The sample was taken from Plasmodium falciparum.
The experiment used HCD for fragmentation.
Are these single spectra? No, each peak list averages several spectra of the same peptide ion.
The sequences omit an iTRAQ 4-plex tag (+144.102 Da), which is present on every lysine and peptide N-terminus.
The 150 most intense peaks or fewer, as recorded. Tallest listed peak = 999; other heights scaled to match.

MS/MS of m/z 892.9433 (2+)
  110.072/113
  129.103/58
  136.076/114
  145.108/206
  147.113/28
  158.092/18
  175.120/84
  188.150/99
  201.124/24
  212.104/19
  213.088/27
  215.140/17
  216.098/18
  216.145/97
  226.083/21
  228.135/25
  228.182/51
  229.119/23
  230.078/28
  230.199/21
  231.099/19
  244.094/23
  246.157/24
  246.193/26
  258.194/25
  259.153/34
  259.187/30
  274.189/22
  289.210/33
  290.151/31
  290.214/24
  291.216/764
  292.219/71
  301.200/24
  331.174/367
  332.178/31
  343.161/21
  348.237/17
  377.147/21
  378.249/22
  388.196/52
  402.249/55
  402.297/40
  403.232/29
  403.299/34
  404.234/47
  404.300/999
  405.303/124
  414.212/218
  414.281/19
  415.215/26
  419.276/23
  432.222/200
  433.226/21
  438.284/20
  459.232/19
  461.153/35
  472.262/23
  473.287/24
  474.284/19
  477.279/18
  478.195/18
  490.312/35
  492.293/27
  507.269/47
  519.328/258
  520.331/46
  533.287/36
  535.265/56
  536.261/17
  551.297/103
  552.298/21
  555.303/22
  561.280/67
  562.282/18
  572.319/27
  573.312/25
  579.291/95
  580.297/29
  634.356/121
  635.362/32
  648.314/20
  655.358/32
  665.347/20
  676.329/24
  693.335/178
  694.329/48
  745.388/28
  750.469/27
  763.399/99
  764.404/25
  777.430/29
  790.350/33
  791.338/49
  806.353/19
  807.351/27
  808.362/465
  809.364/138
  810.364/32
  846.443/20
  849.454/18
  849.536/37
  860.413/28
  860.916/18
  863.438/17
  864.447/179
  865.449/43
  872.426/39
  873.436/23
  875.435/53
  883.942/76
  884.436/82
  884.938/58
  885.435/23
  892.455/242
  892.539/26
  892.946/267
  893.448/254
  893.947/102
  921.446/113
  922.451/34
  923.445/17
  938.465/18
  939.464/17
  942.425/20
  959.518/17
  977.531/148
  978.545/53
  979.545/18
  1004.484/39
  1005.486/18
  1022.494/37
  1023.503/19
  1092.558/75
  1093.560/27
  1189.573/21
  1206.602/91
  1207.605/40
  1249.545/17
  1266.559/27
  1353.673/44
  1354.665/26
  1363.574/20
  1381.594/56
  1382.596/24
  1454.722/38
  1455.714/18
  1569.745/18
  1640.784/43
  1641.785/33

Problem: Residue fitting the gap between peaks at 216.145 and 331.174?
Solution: The observed gap, 115.029, agrees with the residue mass of aspartate (D), 115.027.

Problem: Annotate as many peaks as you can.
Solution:
- y1, 291.216
- y2, 404.300
- y3, 519.328
- y4, 634.356
- y5, 763.399
- y6, 864.447
- y7, 977.531
- y8, 1092.558
- y9, 1206.602
- y10, 1353.673
- y11, 1454.722
- y12, 1569.745
- b1, 216.145
- b2, 331.174
- b3, 432.222
- b4, 579.291
- b5, 693.335
- b6, 808.362
- b7, 921.446
- b8, 1022.494
- b10, 1266.559
- b11, 1381.594
- y1-NH3, 274.189
- y5-H2O, 745.388
- y6-H2O, 846.443
- y7-H2O, 959.518
- y9-NH3, 1189.573
- b3-H2O, 414.212
- b4-H2O, 561.280
- b6-H2O, 790.350
- b6-NH3, 791.338
- b8-H2O, 1004.484
- b10-NH3, 1249.545
- b11-H2O, 1363.574
- a1, 188.150
- a4, 551.297
- a5, 665.347
- a7, 893.448
- precursor-H2O^2, 883.942
- precursor^2, 892.946
- int. DL-CO, 201.124
- int. TE-H2O, 213.088
- int. LT, 215.140
- int. DL, 229.119
- int. ND, 230.078
- int. TE, 231.099
- int. NDL, 343.161
- int. FND, 377.147
- int. TEDD, 461.153
- int. DTFN, 478.195
- intact tag, 145.108
- y1 M+1, 292.219
- b2 M+1, 332.178
- y2 M+1, 405.303
- b3-H2O M+1, 415.215
- b3 M+1, 433.226
- y3 M+1, 520.331
- a4 M+1, 552.298
- b4-H2O M+1, 562.282
- b4 M+1, 580.297
- y4 M+1, 635.362
- b5 M+1, 694.329
- y5 M+1, 764.404
- b6 M+1, 809.364
- b6 M+2, 810.364
- y6 M+1, 865.449
- precursor-H2O^2 M+1, 884.436
- precursor-H2O^2 M+2, 884.938
- precursor-H2O^2 M+3, 885.435
- b7 M+1, 922.451
- b7 M+2, 923.445
- y7 M+1, 978.545
- y7 M+2, 979.545
- b8-H2O M+1, 1005.486
- b8 M+1, 1023.503
- y8 M+1, 1093.560
- y9 M+1, 1207.605
- y10 M+1, 1354.665
- b11 M+1, 1382.596
- y11 M+1, 1455.714

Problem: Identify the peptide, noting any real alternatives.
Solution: ADTFNDLTEDDIK
Confidence in the match: high, 99%
Other candidates: none found